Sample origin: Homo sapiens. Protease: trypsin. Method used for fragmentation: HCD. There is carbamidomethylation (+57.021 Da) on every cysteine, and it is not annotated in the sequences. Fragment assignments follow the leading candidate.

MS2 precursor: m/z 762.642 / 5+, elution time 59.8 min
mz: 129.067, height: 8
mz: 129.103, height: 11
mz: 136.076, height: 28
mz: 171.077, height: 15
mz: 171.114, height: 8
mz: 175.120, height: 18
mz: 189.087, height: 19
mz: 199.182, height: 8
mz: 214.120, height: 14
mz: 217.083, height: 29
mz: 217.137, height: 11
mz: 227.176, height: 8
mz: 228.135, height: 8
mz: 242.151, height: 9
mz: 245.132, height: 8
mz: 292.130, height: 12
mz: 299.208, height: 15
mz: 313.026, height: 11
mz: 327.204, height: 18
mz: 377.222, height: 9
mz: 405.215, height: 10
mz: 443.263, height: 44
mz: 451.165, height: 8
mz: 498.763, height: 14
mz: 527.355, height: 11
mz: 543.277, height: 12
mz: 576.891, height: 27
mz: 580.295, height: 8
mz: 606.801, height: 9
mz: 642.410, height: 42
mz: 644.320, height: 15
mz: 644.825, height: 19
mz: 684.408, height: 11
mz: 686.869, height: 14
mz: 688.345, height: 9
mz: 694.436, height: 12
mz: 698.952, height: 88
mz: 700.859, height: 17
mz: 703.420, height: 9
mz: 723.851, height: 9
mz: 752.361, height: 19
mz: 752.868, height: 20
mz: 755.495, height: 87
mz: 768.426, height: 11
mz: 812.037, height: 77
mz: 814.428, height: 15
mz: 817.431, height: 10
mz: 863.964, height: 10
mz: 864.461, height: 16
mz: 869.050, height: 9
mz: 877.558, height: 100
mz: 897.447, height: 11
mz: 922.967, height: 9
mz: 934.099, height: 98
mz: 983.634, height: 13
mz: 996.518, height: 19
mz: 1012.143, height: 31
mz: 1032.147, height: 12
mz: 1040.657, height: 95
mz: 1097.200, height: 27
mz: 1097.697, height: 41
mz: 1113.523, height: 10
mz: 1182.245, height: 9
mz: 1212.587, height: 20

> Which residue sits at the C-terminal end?
Residue: arginine (R).

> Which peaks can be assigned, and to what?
{"y1 +R": 175.120, "y8++": 527.355, "y9++ +V": 576.891, "y10++ +M": 642.410, "y11++ +I": 698.952, "y12++ +L": 755.495, "y13++ +I": 812.037, "y14++ +M": 877.558, "y15++ +I": 934.099, "y16++ +V": 983.634, "y17++ +G": 1012.143, "y18++ +G": 1040.657, "y19++ +L": 1097.200, "y21++ +GL": 1182.245, "b2 +TD": 217.083, "b10": 1113.523, "b11 +V": 1212.587, "b11++": 606.801, "b13++ +YA": 723.851, "b14++ +G": 752.361, "y14-NH3++": 869.050, "y18-NH3++": 1032.147, "a2": 189.087, "int. AG": 129.067, "int. AV": 171.114, "int. LL-CO": 199.182, "int. GGV": 214.120, "int. IM-CO": 217.137, "int. LL": 227.176, "int. LGG": 228.135, "int. LQ": 242.151, "int. IM": 245.132, "int. YAG": 292.130, "int. TKP": 327.204, "int. AVYA": 405.215, "int. PSETK": 543.277, "int. PWAVYA": 688.345, "immonium Y": 136.076, "b14++ iso1": 752.868, "y19++ iso1": 1097.697}

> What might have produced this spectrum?
TDPSETKPWAVYAGLLGGVIMILIMVVILQLRRR
Confidence: 99%

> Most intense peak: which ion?
m/z 877.558 represents y14++, namely the last 14 residues (MILIMVVILQLRRR), charge 2+.

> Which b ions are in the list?
b2, b10, b11, b13 and b14.

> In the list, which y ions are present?
y1, y8, y9, y10, y11, y12, y13, y14, y15, y16, y17, y18, y19 and y21.

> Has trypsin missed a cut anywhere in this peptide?
Uncut after R32 and R33; total 2.